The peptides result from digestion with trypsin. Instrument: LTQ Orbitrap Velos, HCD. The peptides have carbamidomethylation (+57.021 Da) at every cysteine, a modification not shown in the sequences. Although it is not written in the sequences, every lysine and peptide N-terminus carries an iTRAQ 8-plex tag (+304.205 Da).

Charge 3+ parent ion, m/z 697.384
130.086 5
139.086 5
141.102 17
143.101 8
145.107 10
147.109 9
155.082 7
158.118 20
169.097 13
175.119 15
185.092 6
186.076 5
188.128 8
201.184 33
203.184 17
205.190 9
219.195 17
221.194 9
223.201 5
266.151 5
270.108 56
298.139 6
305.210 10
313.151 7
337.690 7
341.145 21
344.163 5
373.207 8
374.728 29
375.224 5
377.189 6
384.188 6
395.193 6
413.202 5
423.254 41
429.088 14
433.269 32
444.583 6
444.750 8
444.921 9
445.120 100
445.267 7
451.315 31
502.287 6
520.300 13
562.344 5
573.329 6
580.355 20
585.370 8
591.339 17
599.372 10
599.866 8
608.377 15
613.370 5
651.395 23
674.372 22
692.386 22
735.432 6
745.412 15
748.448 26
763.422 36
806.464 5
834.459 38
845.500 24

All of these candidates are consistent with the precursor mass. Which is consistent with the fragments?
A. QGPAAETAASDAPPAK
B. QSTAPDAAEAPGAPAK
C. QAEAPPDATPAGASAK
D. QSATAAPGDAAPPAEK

D = QSATAAPGDAAPPAEK. Matched b and y ions: 2 for A, 4 for B, 2 for C and 13 for D.

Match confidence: confident
Peak annotations:
- 451.315: y1
- 580.355: y2
- 651.395: y3
- 748.448: y4
- 374.728: y4 2+
- 845.500: y5
- 423.254: y5 2+
- 433.269: b1
- 520.300: b2
- 591.339: b3
- 692.386: b4
- 763.422: b5
- 834.459: b6
- 562.344: y2-H2O
- 502.287: b2-H2O
- 573.329: b3-H2O
- 674.372: b4-H2O
- 745.412: b5-H2O
- 735.432: a5
- 806.464: a6
- 141.102: int(AP-CO)
- 155.082: int(PG)
- 169.097: int(AP)
- 266.151: int(APP)
- 270.108: int(PGD)
- 298.139: int(PAE)
- 341.145: int(APGD)
- 395.193: int(PPAE)
- 305.210: cleaved tag
- 375.224: y4 2+ isotope